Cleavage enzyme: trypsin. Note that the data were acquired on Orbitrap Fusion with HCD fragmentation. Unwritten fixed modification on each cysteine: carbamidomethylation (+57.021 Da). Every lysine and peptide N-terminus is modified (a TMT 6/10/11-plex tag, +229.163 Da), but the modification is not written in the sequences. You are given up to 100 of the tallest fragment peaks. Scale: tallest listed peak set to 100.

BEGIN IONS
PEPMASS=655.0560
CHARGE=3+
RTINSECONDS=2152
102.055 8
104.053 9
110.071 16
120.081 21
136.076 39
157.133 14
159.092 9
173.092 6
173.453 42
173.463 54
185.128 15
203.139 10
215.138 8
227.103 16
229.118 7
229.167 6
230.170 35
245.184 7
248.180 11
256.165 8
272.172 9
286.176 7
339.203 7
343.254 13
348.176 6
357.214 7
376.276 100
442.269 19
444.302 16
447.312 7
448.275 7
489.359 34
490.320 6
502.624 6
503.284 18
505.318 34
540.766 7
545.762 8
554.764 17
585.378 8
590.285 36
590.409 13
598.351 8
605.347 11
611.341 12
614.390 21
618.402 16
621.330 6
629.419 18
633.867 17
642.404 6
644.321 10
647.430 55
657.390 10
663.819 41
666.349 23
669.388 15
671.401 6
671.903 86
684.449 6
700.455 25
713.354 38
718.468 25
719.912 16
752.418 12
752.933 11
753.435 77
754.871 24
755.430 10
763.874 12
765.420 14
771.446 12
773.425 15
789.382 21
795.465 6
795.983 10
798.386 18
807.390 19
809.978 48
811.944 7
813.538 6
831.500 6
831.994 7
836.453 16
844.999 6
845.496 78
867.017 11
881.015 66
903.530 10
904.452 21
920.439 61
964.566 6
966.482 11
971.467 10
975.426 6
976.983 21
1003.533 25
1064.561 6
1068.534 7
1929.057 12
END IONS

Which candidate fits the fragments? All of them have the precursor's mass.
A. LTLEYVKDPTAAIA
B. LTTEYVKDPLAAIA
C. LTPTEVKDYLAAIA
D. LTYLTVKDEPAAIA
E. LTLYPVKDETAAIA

C
b and y ions matched to peaks: 6 for A, 7 for B, 11 for C, 7 for D and 6 for E.

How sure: 0.99
Fragment ions:
| m/z | ion |
|---|---|
| 102.055 | imm E |
| 136.076 | imm Y |
| 185.128 | y(2)-H2O+ |
| 203.139 | y(2)+ |
| 230.170 | whole tag |
| 256.165 | y(3)-H2O+ |
| 343.254 | b(1)+ |
| 444.302 | b(2)+ |
| 614.390 | b(7)++ |
| 642.404 | b(4)+ |
| 671.903 | b(8)++ |
| 753.435 | b(9)++ |
| 771.446 | b(5)+ |
| 809.978 | b(10)++ |
| 845.496 | b(11)++ |
| 881.015 | b(12)++ |